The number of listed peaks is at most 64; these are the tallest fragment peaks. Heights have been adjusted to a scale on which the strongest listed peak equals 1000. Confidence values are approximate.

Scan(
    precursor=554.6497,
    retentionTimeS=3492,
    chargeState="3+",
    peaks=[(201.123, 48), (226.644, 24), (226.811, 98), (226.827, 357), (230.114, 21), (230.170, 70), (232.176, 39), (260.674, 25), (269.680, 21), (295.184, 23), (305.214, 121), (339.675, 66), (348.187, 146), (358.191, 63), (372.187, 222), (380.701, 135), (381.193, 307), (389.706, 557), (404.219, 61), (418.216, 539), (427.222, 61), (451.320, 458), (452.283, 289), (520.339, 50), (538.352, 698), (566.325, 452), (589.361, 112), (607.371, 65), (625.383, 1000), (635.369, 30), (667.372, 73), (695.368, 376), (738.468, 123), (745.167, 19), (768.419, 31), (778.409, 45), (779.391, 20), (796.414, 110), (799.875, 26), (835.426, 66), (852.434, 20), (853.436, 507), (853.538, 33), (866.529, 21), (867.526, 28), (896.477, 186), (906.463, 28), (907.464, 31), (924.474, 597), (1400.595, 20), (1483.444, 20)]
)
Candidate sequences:
* [+304.2071]-FNETGALSSK[+304.2071] | 99%
Mods: a TMTpro tag on the N-terminus and a TMTpro tag on K10
Elemental formula: C61[13C]14H122N14[15N]4O23
Precursor mass error: -0.5 ppm
Matched intensity: 64%
Bond coverage: 9 of 9
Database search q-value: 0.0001
Precursor neutral mass: 1660.927 Da
Order taken from the database: none
Peaks accounted for: 451.320: y1, 538.352: y2, 269.680: y2 2+, 625.383: y3, 738.468: y4, 866.529: y6, 452.283: b1, 566.325: b2, 695.368: b3, 796.414: b4, 853.436: b5, 924.474: b6, 520.339: y2-H2O, 260.674: y2-H2O 2+, 607.371: y3-H2O, 778.409: b4-H2O, 779.391: b4-NH3, 835.426: b5-H2O, 906.463: b6-H2O, 667.372: a3, 768.419: a4, 896.477: a6, 201.123: internal-LS, 230.114: internal-TGA, 305.214: intact tag, 907.464: b6-H2O M+1

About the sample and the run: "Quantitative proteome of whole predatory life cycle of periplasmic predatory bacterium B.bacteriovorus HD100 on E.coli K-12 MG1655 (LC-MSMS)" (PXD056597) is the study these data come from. The sample comes from Bdellovibrio bacteriovorus HD100. Sample conditions: strain: HD100 and K-12 MG1655; material: cell pellet; genotype: wild type; medium: Ca/HEPES buffer. Enzymatic digestion was performed using trypsin. Mass spectrometer used: Orbitrap Fusion Lumos.